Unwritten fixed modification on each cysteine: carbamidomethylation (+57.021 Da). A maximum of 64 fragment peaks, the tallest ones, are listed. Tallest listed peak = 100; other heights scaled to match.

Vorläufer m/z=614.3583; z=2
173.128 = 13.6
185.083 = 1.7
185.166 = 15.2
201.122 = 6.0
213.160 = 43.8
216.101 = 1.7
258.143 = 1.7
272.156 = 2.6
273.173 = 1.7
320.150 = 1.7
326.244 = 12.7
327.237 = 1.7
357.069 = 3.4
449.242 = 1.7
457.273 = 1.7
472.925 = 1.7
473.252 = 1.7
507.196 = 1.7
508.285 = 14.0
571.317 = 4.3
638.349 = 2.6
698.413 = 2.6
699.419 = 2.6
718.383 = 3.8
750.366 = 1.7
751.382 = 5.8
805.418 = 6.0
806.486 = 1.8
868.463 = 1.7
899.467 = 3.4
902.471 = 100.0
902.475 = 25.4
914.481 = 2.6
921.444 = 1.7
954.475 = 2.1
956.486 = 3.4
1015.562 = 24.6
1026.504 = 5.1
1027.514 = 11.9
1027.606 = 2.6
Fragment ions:
| m/z | ion |
|---|---|
| 185.17 | a2+ |
| 213.16 | b2+ |
| 326.24 | b3+ |
| 457.27 | y4+ |
| 508.29 | y10++ |
| 571.32 | y6+ |
| 718.38 | y7+ |
| 805.42 | y8+ |
| 868.46 | b9-NH3+ |
| 902.47 | y9+ |
| 1015.56 | y10+ |
Shortlist:
1. VLLPSFGGNPVK (confidence 0.99)
Molecular formula: C58H94N14O15
Precursor error: -0.2 ppm
Matched intensity: 66%
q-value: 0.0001
Measured neutral mass: 1226.702 Da
Order not fixed by the main ion series: V1-L2, N9-K12

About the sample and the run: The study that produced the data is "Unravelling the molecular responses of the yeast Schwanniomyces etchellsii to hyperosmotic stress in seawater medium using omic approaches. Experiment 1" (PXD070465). The sample: organism: Schwanniomyces etchellsii; strain: CECT 11406; material: yeast cells. The peptides come from proteins digested with trypsin. What were the spectra measured on? TripleTOF 6600+.